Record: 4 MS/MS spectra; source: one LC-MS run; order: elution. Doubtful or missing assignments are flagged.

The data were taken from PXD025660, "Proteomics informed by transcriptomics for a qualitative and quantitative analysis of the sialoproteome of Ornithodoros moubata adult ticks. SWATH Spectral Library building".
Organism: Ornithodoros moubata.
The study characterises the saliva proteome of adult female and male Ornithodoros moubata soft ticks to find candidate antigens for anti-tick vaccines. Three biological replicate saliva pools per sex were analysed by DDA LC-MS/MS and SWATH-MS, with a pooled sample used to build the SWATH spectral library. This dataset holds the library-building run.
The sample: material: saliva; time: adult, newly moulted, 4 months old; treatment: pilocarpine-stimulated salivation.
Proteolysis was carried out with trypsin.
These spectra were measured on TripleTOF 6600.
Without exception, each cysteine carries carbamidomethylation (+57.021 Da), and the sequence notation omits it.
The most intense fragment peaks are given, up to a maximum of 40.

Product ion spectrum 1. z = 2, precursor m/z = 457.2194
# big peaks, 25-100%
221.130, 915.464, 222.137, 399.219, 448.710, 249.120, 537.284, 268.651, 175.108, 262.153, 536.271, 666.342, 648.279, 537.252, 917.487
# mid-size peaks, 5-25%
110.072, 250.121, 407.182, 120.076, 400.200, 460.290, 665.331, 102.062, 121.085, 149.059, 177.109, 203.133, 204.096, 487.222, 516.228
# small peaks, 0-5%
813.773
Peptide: TFEHHSR - 90%
Precursor mass error: +4.4 ppm; Bonds covered: 4 of 6; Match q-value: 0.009; Precursor neutral mass: 912.424 Da; Order not fixed by the main ion series: T1-F2, S6-R7
Labelled peaks:
221.130 a2
399.219 y3
448.710 prec-NH3 2+
249.120 b2
262.153 y2
536.271 y4
648.279 y5-NH3
110.072 immonium H
665.331 y5

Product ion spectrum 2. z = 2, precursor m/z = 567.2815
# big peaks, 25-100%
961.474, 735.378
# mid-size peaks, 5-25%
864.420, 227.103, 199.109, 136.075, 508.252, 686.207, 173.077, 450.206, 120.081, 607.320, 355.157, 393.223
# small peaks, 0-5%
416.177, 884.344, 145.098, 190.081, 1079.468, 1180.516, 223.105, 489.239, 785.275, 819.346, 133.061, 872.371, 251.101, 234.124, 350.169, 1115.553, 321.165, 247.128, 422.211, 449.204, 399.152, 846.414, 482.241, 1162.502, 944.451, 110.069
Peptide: ATPEQVDAFR - 95%
Precursor mass error: -2.5 ppm; Bonds covered: 6 of 9; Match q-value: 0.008; Precursor neutral mass: 1132.548 Da; Order not fixed by the main ion series: A1-T2, A8-R10
Labelled peaks:
961.474 y8
735.378 y6
864.420 y7
227.103 internal PE
199.109 internal TP
508.252 y4
120.081 immonium F
607.320 y5
355.157 internal PEQ
393.223 y3
145.098 a2
846.414 y7-H2O
944.451 y8-NH3

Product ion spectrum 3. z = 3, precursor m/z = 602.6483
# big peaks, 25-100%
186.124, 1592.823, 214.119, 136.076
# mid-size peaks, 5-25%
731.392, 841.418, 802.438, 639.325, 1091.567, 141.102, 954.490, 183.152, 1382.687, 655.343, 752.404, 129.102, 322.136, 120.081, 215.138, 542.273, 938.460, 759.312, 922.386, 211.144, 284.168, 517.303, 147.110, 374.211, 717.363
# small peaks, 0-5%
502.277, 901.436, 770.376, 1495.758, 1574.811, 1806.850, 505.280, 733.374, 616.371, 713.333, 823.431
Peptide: no peptide assigned
Precursor neutral mass: 1804.923 Da

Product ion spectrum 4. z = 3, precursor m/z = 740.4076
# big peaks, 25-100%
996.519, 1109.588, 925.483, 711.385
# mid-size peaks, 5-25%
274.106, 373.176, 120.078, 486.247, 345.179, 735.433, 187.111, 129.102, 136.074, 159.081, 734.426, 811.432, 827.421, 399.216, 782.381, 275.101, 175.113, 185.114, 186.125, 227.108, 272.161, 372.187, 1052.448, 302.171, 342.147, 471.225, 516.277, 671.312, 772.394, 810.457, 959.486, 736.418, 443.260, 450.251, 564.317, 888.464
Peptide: not identified
Precursor neutral mass: 2218.201 Da